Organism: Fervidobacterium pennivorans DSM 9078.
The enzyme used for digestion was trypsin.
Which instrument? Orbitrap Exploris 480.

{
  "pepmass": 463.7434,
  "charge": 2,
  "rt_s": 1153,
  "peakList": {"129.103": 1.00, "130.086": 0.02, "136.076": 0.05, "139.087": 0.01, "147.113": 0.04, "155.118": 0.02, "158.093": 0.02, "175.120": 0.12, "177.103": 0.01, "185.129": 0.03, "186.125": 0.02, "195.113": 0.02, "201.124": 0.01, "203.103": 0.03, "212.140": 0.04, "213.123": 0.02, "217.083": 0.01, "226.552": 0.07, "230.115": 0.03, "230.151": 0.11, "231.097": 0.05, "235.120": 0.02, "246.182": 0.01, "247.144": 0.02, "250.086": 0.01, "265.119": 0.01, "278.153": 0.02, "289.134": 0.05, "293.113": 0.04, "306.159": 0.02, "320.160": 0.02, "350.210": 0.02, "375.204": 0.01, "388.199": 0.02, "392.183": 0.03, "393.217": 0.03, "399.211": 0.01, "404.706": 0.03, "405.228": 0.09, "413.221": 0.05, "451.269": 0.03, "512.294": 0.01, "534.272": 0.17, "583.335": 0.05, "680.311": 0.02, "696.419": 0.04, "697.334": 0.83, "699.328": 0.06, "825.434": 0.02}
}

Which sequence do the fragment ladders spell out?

For precursor m/z 463.7434 and charge 2+: neutral mass 925.472 Da.

With water plus a proton (19.018) as the starting point, the y ladder from the C-terminus reads:
y1 175.120: +156.102 = R
y2 306.159: +131.039 = M
y3 405.228: +99.069 = V
y4 534.272: +129.044 = E
y5 697.334: +163.062 = Y
y6 825.434: +128.100 = K
What remains between the final y ion and the whole peptide (MH+)? 101.05 = T

b series read N-terminus first; origin at a proton (1.007):
b2 230.151: +229.144 = a gap consistent with K + T
b3 393.217: +163.066 = Y

TKYEVMR is the matched peptide, and its calculated mass is 925.469 Da.

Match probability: 0.99
Peak identities: immonium Y (136.076), y(1)-NH3 (158.093), y(1) (175.120), b(2)-H2O (212.140), b(2)-NH3 (213.123), b(2) (230.151), internal YE-CO (265.119), y(2)-NH3 (289.134), internal YE (293.113), y(2) (306.159), b(3)-H2O (375.204), y(3)-NH3 (388.199), internal YEV (392.183), b(3) (393.217), y(6)-NH3²⁺ (404.706), y(3) (405.228), y(6)²⁺ (413.221), y(4) (534.272), y(5)-NH3 (680.311), y(5) (697.334), y(6) (825.434)
Looks chimeric with: TEIALHSR, 2+, precursor 463.76. Ions: b(2) (231.097), y(3) (399.211), y(4) (512.294), y(5) (583.335), y(6) (696.419)